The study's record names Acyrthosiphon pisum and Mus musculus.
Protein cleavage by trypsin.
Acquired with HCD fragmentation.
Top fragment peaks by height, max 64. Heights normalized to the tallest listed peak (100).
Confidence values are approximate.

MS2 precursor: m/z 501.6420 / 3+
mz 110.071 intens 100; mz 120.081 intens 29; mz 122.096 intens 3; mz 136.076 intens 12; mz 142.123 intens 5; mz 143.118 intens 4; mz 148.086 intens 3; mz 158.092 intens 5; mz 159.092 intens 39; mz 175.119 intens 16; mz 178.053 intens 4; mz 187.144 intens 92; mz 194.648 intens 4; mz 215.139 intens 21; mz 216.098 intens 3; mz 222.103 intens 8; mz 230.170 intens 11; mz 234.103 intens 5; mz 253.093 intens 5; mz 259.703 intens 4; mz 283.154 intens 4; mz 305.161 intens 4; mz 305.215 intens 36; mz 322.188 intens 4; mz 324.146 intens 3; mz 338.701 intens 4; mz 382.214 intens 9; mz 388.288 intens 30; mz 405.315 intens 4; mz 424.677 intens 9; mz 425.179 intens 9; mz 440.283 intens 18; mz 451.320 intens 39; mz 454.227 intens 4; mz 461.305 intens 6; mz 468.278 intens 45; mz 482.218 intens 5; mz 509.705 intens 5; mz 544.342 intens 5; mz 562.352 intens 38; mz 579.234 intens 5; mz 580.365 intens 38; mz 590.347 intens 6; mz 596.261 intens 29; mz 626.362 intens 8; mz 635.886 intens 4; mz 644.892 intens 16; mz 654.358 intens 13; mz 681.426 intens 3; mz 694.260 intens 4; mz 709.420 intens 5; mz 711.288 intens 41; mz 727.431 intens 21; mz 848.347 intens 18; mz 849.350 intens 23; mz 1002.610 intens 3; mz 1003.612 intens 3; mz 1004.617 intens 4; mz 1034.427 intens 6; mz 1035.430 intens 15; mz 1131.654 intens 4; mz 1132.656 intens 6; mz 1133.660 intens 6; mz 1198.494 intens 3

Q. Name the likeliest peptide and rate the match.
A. TIEK(tmtpro)FEK(tmtpro)
Match confidence: 95%

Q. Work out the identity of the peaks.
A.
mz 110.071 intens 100 none; mz 120.081 intens 29 F immonium; mz 122.096 intens 3 none; mz 136.076 intens 12 none; mz 142.123 intens 5 none; mz 143.118 intens 4 none; mz 148.086 intens 3 none; mz 158.092 intens 5 none; mz 159.092 intens 39 none; mz 175.119 intens 16 none; mz 178.053 intens 4 none; mz 187.144 intens 92 a2; mz 194.648 intens 4 none; mz 215.139 intens 21 b2; mz 216.098 intens 3 none; mz 222.103 intens 8 none; mz 230.170 intens 11 none; mz 234.103 intens 5 none; mz 253.093 intens 5 none; mz 259.703 intens 4 none; mz 283.154 intens 4 none; mz 305.161 intens 4 none; mz 305.215 intens 36 intact tag; mz 322.188 intens 4 none; mz 324.146 intens 3 none; mz 338.701 intens 4 none; mz 382.214 intens 9 none; mz 388.288 intens 30 none; mz 405.315 intens 4 none; mz 424.677 intens 9 none; mz 425.179 intens 9 none; mz 440.283 intens 18 none; mz 451.320 intens 39 y1; mz 454.227 intens 4 none; mz 461.305 intens 6 none; mz 468.278 intens 45 none; mz 482.218 intens 5 none; mz 509.705 intens 5 none; mz 544.342 intens 5 none; mz 562.352 intens 38 y2-H2O; mz 579.234 intens 5 none; mz 580.365 intens 38 y2; mz 590.347 intens 6 none; mz 596.261 intens 29 none; mz 626.362 intens 8 none; mz 635.886 intens 4 y5-H2O 2+; mz 644.892 intens 16 y5 2+; mz 654.358 intens 13 none; mz 681.426 intens 3 none; mz 694.260 intens 4 none; mz 709.420 intens 5 y3-H2O; mz 711.288 intens 41 none; mz 727.431 intens 21 y3; mz 848.347 intens 18 none; mz 849.350 intens 23 none; mz 1002.610 intens 3 none; mz 1003.612 intens 3 none; mz 1004.617 intens 4 none; mz 1034.427 intens 6 none; mz 1035.430 intens 15 none; mz 1131.654 intens 4 none; mz 1132.656 intens 6 none; mz 1133.660 intens 6 none; mz 1198.494 intens 3 none

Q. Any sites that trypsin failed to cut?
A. The count is 1, after K4.